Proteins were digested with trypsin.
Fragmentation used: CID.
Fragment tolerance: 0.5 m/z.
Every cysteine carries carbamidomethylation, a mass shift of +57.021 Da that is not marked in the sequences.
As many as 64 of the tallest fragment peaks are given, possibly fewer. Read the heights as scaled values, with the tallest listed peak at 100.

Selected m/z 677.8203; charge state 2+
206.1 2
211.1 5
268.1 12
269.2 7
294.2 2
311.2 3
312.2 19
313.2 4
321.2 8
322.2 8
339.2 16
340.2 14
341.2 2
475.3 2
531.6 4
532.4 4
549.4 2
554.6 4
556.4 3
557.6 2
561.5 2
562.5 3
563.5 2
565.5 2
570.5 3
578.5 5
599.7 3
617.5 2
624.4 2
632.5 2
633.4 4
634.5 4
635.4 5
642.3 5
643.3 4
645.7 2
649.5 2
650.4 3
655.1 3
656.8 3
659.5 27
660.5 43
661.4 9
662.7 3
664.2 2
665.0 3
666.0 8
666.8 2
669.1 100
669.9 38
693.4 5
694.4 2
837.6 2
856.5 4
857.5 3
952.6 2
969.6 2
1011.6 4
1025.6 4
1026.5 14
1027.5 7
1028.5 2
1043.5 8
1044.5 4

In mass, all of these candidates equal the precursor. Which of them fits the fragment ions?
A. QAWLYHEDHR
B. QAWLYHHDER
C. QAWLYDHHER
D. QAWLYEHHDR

It is A, QAWLYHEDHR. Matched fragment ions of the b and y series: 8 for A, 6 for B, 5 for C and 5 for D.

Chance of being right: 0.99
Marked peaks: y(2) (312.2) | y(4) (556.4) | y(5) (693.4) | y(6) (856.5) | y(7) (969.6) | b(8) (1043.5) | y(2)-H2O (294.2) | b(8)-H2O (1025.6) | b(8)-NH3 (1026.5) | parent-H2O^2+ (669.1) | y(5) M+1 (694.4) | y(6) M+1 (857.5) | b(8)-NH3 M+1 (1027.5) | b(8) M+1 (1044.5)